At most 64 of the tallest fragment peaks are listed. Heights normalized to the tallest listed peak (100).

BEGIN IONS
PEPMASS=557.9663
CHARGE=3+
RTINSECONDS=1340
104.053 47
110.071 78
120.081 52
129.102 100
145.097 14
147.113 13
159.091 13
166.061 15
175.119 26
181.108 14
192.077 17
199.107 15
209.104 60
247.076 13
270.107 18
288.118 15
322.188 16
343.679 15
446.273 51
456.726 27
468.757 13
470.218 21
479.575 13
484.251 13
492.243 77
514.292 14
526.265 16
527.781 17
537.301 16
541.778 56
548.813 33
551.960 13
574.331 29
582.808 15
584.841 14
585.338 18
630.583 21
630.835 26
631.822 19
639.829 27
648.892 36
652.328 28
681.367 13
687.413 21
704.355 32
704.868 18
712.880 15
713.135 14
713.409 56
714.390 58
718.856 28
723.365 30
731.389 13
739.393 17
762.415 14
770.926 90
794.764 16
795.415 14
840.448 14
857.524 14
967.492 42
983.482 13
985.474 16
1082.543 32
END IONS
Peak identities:
175.119 → y1
446.273 → y4
574.331 → y5
687.413 → y6
584.841 → y10++
648.892 → y11++
713.409 → y12++
770.926 → y13++
247.076 → b2
985.474 → b8
762.415 → y13-NH3++
551.960 → precursor-H2O+++
104.053 → imm(M)
585.338 → y10++ 13C
Proposed peptide: MDEKRPLDIQTLGR (prob. 99%)
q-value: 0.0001
Species: Akkermansia muciniphila
Another precursor seems to contribute: STKDIETHAVPTAPEKDPFADDFKK/5 at m/z 558.28, with y1 147.113, y4 537.301, y5 652.328, y6 723.365, y8 967.492, b9 983.482, b10 1082.543

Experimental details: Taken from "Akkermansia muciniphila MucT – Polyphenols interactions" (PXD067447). The sample derives from Akkermansia muciniphila ATCC BAA-835. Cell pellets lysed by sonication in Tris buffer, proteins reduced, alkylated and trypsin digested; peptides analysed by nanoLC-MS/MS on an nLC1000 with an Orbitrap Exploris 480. The sample: strain: MucT (ATCC BAA-835); material: cells; medium: basal medium; treatment: vehicle control; time: 12 h. The proteins had been digested by trypsin. The fragmentation method was HCD, and the measurements were made on Orbitrap Exploris 480.